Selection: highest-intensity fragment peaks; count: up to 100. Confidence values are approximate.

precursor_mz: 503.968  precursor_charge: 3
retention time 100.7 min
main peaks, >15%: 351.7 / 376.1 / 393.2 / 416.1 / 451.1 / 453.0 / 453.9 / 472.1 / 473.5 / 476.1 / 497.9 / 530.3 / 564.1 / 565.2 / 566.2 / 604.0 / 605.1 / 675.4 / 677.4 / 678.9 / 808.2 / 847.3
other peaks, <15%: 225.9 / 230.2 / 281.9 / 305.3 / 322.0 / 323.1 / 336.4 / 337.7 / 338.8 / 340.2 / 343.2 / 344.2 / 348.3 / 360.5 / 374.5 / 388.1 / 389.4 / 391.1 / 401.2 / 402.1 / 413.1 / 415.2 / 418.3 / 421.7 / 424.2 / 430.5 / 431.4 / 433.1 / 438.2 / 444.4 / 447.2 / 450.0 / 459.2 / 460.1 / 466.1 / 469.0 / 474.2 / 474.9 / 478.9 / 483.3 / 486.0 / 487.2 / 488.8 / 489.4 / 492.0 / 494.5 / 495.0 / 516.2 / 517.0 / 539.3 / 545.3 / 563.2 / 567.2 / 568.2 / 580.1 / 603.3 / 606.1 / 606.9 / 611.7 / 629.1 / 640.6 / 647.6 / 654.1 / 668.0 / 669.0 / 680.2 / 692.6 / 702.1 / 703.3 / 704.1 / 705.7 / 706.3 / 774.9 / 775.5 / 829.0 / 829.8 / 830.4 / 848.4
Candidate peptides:
1. (+304.21)-FLHEDLK(+304.21) (0.80)
Precursor neutral mass: 1508.882 Da
Ion assignments:
- y1, 451.1
- y2, 564.1
- y4, 808.2
- b2, 565.2
- b3, 702.1
- b3++, 351.7
- b4++, 416.1
- b6++, 530.3
- y1-H2O, 433.1
- b5++ or y5++, 473.5
- precursor-H2O+++, 497.9

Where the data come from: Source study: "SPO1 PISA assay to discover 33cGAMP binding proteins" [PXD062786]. Organism: Bacillus phage SPO1. Infected lysate plus ligand (200 µM) heated 48–58 °C; soluble fraction reduced, alkylated, precipitated, trypsin/LysC digested, TMTpro 16-plex labelled, pooled, high-pH fractionated (6); Orbitrap Eclipse with FAIMS, 180-min nanoLC, SPS-MS3 quantification. Conditions of this sample: material: phage-infected cell lysate; extract: soluble protein after heat treatment (PISA); multiplexed conditions: buffer control, 3′3′-cGAMP 200 µM, 3′3′-cGG 200 µM; heat gradient 48–58 °C. Protein cleavage by trypsin. Precursors were fragmented using CID; instrument: Orbitrap Eclipse. Fragments were measured at unit resolution, so match them within 0.5 m/z.